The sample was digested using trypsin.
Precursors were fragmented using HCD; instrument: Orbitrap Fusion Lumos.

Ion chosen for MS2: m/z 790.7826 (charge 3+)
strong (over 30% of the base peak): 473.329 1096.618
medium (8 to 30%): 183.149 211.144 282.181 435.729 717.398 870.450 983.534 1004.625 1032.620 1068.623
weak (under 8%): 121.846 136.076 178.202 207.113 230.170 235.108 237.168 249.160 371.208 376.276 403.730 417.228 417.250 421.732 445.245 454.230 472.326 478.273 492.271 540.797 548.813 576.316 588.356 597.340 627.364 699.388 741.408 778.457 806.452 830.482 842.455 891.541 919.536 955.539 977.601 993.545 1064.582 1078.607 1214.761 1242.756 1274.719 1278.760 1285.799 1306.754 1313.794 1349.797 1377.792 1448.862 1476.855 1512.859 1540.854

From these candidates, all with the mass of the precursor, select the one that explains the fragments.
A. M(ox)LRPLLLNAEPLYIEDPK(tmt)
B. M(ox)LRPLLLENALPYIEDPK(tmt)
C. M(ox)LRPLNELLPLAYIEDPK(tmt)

It is C, M(ox)LRPLNELLPLAYIEDPK(tmt).

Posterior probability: 0.99
Interpreted peaks:
473.329	y2
1096.618	b9
870.450	b7
983.534	b8
1068.623	a9
282.181	PLA internal
717.398	y4
1032.620	b9-64
211.144	PL internal
183.149	PL-28 internal
435.729	b7^2+
376.276	y1
588.356	y3
830.482	y5
230.170	cleaved tag
806.452	b7-64
993.545	y6
919.536	b8-64
136.076	imm Y
741.408	b6
1377.792	b12
445.245	PLAY internal
1313.794	b12-64
492.271	b8^2+
1064.582	y7
955.539	a8
1274.719	y9
548.813	b9^2+
842.455	a7
699.388	y4-18
597.340	b10^2+
627.364	b5
1349.797	a12
1078.607	b9-18
371.208	b6^2+
237.168	y2^2+
1242.756	b11-64
417.228	b3
207.113	AY-28 internal
1476.855	b13-64
235.108	AY internal
454.230	PLNE internal
1540.854	b13
1306.754	b11
1512.859	a13
1278.760	a11